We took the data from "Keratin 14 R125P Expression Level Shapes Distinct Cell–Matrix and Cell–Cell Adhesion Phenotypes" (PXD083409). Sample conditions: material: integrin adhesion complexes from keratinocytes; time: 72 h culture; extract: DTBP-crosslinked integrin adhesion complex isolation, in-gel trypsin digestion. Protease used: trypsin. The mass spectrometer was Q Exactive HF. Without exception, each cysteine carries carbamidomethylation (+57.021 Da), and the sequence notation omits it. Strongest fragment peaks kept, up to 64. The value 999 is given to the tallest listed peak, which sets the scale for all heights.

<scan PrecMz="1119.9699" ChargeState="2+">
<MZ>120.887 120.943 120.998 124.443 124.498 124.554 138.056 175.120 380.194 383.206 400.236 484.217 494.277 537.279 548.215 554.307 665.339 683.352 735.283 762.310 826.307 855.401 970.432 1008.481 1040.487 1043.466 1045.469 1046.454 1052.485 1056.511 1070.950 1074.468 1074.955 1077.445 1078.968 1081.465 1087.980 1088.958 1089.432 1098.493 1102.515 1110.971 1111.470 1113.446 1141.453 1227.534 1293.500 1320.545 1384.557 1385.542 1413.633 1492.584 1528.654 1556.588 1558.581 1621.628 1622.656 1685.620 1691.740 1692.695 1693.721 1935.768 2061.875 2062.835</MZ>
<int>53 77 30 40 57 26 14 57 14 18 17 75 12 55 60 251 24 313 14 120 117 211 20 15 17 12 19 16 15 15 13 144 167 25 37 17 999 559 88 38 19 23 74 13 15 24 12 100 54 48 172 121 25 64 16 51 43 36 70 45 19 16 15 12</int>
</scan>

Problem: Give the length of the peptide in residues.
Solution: A total of 19 residues.

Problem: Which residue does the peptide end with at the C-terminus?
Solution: Arginine, i.e. R.

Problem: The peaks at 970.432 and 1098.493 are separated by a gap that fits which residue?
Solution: The gap equals 128.061 and corresponds to glutamine (Q), which has a residue mass of 128.059.

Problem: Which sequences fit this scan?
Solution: M[Oxidation]REDYDSVEQDGDEPGPQR, 99%

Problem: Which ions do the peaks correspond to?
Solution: 175.120 [y1]; 400.236 [y3]; 554.307 [y5]; 683.352 [y6]; 855.401 [y8]; 970.432 [y9]; 1098.493 [y10]; 1227.534 [y11]; 1413.633 [y13]; 1528.654 [y14]; 1691.740 [y15]; 1935.768 [y17]; 1046.454 [y18^2]; 548.215 [b4]; 826.307 [b6]; 1141.453 [b9]; 1384.557 [b11]; 1556.588 [b13]; 1685.620 [b14]; 383.206 [y3-NH3]; 537.279 [y5-NH3]; 665.339 [y6-H2O]; 1081.465 [y10-NH3]; 484.217 [b4-CH4SO]; 762.310 [b6-CH4SO]; 1320.545 [b11-CH4SO]; 1492.584 [b13-CH4SO]; 1621.628 [b14-CH4SO]; 1110.971 [prec-H2O^2]; 1111.470 [prec-NH3^2]; 380.194 [int. PGPQ]

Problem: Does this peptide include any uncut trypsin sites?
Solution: The count is 1, after R2.

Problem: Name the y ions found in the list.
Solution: y1, y3, y5, y6, y8, y9, y10, y11, y13, y14, y15, y17 and y18.

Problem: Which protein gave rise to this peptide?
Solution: RNA-binding protein 8A (RBM8A, Q9Y5S9), residues 50 to 68.